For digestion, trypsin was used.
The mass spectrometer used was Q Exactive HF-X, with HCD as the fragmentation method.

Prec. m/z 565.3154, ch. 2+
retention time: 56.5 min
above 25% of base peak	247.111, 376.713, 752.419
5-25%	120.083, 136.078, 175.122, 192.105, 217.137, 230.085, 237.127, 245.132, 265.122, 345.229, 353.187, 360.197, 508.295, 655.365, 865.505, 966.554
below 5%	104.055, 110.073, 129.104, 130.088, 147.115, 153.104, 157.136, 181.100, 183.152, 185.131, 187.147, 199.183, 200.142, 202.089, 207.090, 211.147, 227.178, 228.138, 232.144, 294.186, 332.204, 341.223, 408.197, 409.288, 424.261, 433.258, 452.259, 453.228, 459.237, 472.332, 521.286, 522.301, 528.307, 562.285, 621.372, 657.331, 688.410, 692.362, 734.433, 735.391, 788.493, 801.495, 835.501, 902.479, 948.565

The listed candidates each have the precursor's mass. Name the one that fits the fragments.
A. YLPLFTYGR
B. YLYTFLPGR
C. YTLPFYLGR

The peptide is YTLPFYLGR (C). Matching the b and y ions to the spectrum gives 3 for A, 3 for B and 11 for C.

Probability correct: 0.99
Ions assigned: immonium F 120.083, immonium Y 136.078, y1 175.122, internal-LP-CO 183.152, internal-LP 211.147, internal-PF-CO 217.137, y2 232.144, a2 237.127, internal-PF 245.132, b2-H2O 247.111, b2 265.122, y3 345.229, b3-H2O 360.197, y6(2+) 376.713, internal-PFY 408.197, y7(2+) 433.258, y4 508.295, internal-LPFY 521.286, y5 655.365, y6-NH3 735.391, y6 752.419, y7 865.505, y8 966.554